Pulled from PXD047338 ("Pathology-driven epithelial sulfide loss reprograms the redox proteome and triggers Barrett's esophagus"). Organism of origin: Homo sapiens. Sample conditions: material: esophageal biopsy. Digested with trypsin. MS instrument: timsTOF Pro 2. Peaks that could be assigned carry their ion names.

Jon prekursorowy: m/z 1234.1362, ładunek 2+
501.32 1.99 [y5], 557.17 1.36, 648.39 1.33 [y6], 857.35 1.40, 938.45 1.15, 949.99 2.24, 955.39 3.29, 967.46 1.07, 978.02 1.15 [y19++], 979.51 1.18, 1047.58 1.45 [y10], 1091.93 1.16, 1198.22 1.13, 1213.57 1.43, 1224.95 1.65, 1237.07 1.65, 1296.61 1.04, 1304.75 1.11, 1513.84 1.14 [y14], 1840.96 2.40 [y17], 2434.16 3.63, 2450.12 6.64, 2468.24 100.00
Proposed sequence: GLDLNGGPDDPLQQTGQLFGGLVR
Confidence in the match: 0.90
Also possible: n/a
Formula: C107H171N31O36; Theoretical neutral mass: 2466.2503 Da; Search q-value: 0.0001; Observed mass: 2466.258 Da; Stretches of unproven order: G1-N5, P8-D10, P11-Q14, T15-L18, G20-R24